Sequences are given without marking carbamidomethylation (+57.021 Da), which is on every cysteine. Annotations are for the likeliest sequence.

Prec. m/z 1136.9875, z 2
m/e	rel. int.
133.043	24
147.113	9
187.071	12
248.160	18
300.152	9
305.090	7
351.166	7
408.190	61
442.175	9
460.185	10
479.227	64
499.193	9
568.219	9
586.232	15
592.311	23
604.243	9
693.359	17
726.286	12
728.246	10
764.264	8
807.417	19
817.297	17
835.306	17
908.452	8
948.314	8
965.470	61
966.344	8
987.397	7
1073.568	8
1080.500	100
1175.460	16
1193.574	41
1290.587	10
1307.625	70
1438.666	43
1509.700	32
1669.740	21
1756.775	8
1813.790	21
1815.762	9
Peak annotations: 1080.500 [y10]; 1307.625 [y12]; 479.227 [y4]; 408.190 [y3]; 965.470 [y9]; 1438.666 [y13]; 1193.574 [y11]; 1509.700 [y14]; 133.043 [imm. C(cam)]; 592.311 [y5]; 1813.790 [y17]; 1669.740 [y15]; 248.160 [y2]; 835.306 [b8]; 693.359 [y6]; 817.297 [b8-H2O]; 1175.460 [b11-H2O]; 586.232 [b6-H2O]; 187.071 [b2]; 1290.587 [y12-NH3]; 460.185 [b4]; 300.152 [b3]; 442.175 [b4-H2O]; 499.193 [b5-H2O]; 604.243 [b6]; 147.113 [y1]; 1756.775 [y16]; 764.264 [b7]; 966.344 [b9]; 908.452 [y8]; 305.090 [int(CGS)]
Match: EGICGSCAMNIDGTNTLACTK
P(correct): 0.99
Runners-up: n/a
Modifications: only the fixed ones
Molecular formula: C88H149N27O35S4
Calculated monoisotopic mass: 2271.9592 Da
Precursor mass error: +0.5 ppm
Backbone bonds with an ion: 18 of 20
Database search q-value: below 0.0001
Observed mass: 2271.960 Da
Order not shown by the fragments: E1-G2, T14-N15

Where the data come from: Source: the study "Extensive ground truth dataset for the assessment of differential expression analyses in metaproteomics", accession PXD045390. Enzymatic digestion was performed using trypsin. Spectra from Orbitrap Exploris 480, fragmentation method HCD.